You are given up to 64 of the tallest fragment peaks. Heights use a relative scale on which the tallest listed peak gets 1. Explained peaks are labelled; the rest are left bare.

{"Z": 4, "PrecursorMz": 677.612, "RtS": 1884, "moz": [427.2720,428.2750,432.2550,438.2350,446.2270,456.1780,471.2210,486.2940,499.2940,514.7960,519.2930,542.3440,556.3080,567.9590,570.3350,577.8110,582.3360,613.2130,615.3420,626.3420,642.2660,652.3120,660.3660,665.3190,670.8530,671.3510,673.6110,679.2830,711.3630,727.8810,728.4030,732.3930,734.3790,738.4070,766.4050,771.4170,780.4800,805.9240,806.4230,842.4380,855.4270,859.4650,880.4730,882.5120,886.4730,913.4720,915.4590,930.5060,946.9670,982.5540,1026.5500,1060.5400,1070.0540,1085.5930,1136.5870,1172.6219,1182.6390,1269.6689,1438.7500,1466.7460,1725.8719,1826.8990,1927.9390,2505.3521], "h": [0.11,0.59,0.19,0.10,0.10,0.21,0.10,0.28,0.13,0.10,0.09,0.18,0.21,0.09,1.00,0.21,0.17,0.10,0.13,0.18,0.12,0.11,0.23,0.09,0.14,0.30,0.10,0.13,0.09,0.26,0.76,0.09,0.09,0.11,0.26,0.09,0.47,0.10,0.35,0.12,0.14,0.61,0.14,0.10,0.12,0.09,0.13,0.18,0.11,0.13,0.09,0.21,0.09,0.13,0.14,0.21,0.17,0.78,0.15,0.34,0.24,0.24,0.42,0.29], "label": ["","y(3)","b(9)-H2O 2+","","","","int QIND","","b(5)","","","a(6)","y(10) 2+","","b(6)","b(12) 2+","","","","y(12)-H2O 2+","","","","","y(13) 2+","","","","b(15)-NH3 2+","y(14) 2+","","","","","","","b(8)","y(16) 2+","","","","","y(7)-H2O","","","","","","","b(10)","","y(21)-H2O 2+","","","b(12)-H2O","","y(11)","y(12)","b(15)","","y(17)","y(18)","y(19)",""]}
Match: TRAGIAPLTTDGVNASAGGVQINDPRR, probability 99%
Chemical formula: C112H191N39O39
Monoisotopic mass: 2706.4161 Da
Cleavages seen: 13 of 26
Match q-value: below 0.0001
Taxon: Flavobacterium johnsoniae
Order not fixed by the main ion series: T1-I5, P7-L8, G18-D24, P25-R27

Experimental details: The sample was prepared from Flavobacterium johnsoniae. The sample was digested using trypsin. Instrument = timsTOF Pro.